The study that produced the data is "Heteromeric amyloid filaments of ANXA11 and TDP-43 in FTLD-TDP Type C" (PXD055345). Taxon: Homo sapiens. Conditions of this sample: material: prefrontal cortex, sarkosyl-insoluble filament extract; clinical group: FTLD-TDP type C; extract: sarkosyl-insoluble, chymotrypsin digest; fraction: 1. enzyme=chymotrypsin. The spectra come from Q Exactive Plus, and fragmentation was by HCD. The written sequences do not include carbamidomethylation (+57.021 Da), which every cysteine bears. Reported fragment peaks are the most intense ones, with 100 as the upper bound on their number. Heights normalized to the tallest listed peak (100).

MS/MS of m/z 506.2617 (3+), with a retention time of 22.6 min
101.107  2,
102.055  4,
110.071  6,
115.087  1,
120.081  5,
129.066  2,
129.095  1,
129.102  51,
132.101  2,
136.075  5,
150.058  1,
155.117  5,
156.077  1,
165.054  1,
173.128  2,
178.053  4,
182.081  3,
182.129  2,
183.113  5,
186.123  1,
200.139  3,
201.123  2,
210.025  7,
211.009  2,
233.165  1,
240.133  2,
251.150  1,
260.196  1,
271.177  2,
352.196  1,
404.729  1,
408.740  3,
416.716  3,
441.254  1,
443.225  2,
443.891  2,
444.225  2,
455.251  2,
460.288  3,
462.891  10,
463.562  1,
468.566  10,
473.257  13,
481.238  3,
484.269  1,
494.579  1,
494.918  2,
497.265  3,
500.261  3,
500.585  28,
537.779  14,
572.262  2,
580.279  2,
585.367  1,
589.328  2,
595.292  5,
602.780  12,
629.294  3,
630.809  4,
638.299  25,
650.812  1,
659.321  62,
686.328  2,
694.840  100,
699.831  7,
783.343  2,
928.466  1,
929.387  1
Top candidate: KAGADEERAETARL [99%]
Mods: none; Measured neutral mass: 1515.763 Da; Order not shown by the fragments: R8-A9, T11-R13
Interpreted peaks: 132.10 -> y1+, 460.29 -> y4+, 589.33 -> y5+, 408.74 -> y7++, 473.26 -> y8++, 537.78 -> y9++, 595.29 -> y10++, 630.81 -> y11++, 659.32 -> y12++, 694.84 -> y13++, 463.56 -> y13+++, 200.14 -> b2+, 443.23 -> b5+, 572.26 -> b6+, 271.18 -> y2-NH3+, 650.81 -> y12-NH3++, 686.33 -> y13-NH3++, 182.13 -> b2-H2O+, 183.11 -> b2-NH3+, 240.13 -> b3-NH3+, 120.08 -> b3-H2O++, 101.11 -> a1+, 500.26 -> parent-H2O+++, 500.59 -> parent-NH3+++, 129.07 -> int. AG, 102.06 -> imm E